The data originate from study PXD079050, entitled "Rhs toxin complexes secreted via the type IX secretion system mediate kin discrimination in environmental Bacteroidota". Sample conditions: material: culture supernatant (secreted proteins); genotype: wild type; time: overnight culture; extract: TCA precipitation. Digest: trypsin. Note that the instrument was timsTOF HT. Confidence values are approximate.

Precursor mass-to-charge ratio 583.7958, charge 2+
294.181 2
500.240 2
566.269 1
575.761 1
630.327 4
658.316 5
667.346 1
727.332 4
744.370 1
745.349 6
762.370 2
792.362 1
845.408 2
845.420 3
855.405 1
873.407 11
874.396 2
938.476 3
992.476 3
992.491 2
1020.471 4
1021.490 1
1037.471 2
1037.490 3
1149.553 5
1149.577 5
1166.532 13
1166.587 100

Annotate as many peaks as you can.
294.181 -> y(2), 667.346 -> y(6), 938.476 -> y(8), 500.240 -> b(4), 658.316 -> b(6), 745.349 -> b(7), 873.407 -> b(8), 1020.471 -> b(9), 727.332 -> b(7)-H2O, 855.405 -> b(8)-H2O, 845.408 -> a(8), 992.476 -> a(9), 1166.587 -> precursor

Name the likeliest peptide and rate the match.
IDRN[+0.9840]SASQFK (near certain)